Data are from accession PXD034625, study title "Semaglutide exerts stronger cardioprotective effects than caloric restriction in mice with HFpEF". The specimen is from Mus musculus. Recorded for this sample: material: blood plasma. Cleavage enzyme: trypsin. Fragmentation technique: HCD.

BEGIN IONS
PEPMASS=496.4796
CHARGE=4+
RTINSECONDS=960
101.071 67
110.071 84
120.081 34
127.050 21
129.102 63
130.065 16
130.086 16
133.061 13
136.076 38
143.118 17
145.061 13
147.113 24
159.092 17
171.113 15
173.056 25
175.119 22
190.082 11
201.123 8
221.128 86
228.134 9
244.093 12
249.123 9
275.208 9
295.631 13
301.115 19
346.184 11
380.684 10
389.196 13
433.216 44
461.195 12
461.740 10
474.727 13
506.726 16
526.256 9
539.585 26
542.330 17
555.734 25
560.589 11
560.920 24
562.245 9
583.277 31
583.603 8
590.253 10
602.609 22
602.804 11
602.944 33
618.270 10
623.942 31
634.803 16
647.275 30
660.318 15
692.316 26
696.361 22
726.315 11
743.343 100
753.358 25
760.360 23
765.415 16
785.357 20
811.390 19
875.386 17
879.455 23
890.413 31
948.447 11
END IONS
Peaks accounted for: {"175.119": "y1", "590.253": "y4", "295.631": "y4++", "647.275": "y5", "760.360": "y6", "380.684": "y6++", "875.386": "y7", "506.726": "y8++", "634.803": "y10++", "692.316": "y11++", "785.357": "y12++", "623.942": "y15+++", "171.113": "b2", "389.196": "y3-CH4SO", "526.256": "y4-CH4SO", "583.277": "y5-CH4SO", "696.361": "y6-CH4SO", "811.390": "y7-CH4SO", "948.447": "y8-CH4SO", "474.727": "y8-CH4SO++", "562.245": "y9-NH3++", "602.804": "y10-CH4SO++", "660.318": "y11-CH4SO++", "753.358": "y12-CH4SO++", "143.118": "a2", "301.115": "int. GDQ", "101.071": "Q immonium", "110.071": "H immonium", "159.092": "W immonium"}
ID: IGDQWDKQHDLGHM(+15.99)MR
Reliability: low, 55%
Close rivals: IGDQWDKQHDLGHMM(+15.99)R (low, 45%)
The doubt is over which residue is modified.
Protein's organism: Mus musculus; Neutral mass: 1981.889 Da